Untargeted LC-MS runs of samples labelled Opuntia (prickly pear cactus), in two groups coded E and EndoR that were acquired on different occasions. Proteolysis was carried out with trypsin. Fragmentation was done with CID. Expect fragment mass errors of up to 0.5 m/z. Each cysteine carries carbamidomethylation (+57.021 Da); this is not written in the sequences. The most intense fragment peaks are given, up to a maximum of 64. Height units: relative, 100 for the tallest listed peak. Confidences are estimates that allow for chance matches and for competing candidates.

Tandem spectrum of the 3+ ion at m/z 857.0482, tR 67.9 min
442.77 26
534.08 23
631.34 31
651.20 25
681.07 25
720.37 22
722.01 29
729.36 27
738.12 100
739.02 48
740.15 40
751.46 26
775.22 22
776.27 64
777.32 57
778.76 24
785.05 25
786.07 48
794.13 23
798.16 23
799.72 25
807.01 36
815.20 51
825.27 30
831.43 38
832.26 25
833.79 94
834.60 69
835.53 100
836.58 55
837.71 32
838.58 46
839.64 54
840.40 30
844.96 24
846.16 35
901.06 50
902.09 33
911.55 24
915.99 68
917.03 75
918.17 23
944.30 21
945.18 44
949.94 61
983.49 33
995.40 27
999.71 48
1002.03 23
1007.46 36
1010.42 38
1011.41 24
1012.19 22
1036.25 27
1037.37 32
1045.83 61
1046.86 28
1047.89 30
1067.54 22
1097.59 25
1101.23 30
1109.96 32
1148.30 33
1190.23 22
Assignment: FATFIASSN[Deamidated]GNDETIVYGM[Oxidation]AQCR (weak, 60%)
Annotated peaks:
738.12: y6
915.99: y16^2+ or b17^2+
815.20: y14^2+
901.06: y7
739.02: y6 M+1
945.18: b18^2+
902.09: y7 M+1
825.27: b8
995.40: y18^2+
681.07: y5
785.05: b15^2+
651.20: b6
534.08: y4